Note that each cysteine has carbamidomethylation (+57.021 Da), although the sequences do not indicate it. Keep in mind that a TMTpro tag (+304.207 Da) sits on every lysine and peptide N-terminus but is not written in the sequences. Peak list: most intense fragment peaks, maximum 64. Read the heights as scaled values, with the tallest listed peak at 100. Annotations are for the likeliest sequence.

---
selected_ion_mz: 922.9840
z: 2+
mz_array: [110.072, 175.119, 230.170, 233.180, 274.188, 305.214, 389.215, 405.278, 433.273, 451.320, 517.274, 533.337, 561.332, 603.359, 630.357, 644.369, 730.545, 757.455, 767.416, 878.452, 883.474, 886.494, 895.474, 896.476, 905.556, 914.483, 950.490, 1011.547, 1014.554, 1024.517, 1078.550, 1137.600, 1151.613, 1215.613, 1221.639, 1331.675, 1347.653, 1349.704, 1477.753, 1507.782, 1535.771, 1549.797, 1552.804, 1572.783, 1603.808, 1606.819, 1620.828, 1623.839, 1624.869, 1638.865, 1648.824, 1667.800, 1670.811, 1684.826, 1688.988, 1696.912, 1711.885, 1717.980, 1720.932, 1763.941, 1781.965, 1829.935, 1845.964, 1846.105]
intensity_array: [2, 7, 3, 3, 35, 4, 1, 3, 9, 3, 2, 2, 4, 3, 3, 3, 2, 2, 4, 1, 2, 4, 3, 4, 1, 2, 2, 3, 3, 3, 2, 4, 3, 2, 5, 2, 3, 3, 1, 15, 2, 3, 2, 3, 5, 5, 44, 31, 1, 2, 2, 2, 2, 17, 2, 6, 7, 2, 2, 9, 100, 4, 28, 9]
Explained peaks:
175.119: y1 +R
274.188: y2 +V
389.215: y3 +D
517.274: y4 +Q
630.357: y5 +L
767.416: y6 +H
895.474: y7 +Q
1024.517: y8 +E
1137.600: y9 +L
433.273: b1 +Q
561.332: b2 +Q
950.490: b5 +M[Oxidation]LE
1078.550: b6 +Q
1215.613: b7 +H
878.452: y7-NH3
644.369: b3-CH4SO
757.455: b4-CH4SO
886.494: b5-CH4SO
1014.554: b6-CH4SO
1151.613: b7-CH4SO
1507.782: b10-CH4SO
405.278: a1
533.337: a2
110.072: imm(H)
305.214: whole tag
Possible sequences:
#1 QQM[Oxidation]LEQHLQDVR [0.99]
Chemical formula: C71[13C]7H130N22[15N]2O25S; Precursor mass error: -0.0 ppm; Intensity explained: 27%; Bond coverage: 11 of 11; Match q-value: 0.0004; Protein: Signal transducer and activator of transcription (STAT3, A0A9F2QXE1); Species: Python bivittatus; Neutral mass: 1843.953 Da; Stretches of unproven order: none

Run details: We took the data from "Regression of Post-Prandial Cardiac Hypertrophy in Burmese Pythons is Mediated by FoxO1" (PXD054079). Sample: Python bivittatus. Recorded for this sample: material: heart ventricle tissue; mixed: pooled feeding timepoints (TMT multiplex). The protein sample was treated with trypsin for digestion. The peptides were measured on Q Exactive HF-X. Note that fragments of known charge are reported as if singly charged.